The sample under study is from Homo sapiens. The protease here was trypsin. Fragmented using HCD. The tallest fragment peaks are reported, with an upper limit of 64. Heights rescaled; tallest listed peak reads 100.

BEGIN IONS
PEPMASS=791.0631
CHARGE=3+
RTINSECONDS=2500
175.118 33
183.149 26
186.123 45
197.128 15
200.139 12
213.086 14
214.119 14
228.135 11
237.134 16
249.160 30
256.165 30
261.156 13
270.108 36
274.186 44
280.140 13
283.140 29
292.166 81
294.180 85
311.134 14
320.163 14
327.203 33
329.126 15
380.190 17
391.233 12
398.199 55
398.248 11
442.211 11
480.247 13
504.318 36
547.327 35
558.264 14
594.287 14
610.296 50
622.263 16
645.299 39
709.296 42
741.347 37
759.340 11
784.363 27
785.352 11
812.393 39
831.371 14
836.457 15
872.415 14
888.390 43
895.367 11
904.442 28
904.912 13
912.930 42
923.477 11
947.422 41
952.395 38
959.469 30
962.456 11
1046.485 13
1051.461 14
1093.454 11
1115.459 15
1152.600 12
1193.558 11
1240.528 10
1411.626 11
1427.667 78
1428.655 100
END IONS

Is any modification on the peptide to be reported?
Yes, modified as follows: carbamylation on the N-terminus.

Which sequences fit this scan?
[+43.0058]-LYKVPDGKPENQFAFNGEFK
Confidence: 99%
Alternative assignments: none

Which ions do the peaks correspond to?
294.18: y2
480.25: y4
594.29: y5
741.35: y6
812.39: y7
959.47: y8
1427.67: y12
912.93: y16++
962.46: y17++
320.16: b2
547.33: b4
1152.60: b10-H2O
292.17: a2
270.11: int(PDG)
391.23: int(YKV)

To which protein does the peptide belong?
Inorganic pyrophosphatase 2, mitochondrial (PPA2, Q9H2U2), residues 240 to 259.

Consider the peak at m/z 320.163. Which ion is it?
m/z 320.163 is assigned as b2, that is, the first 2 residues (LY), charge 1+.

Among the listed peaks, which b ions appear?
b2 and b4.

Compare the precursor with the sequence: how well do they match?
The m/z calculates to 791.0621, so the error is +1.3 ppm.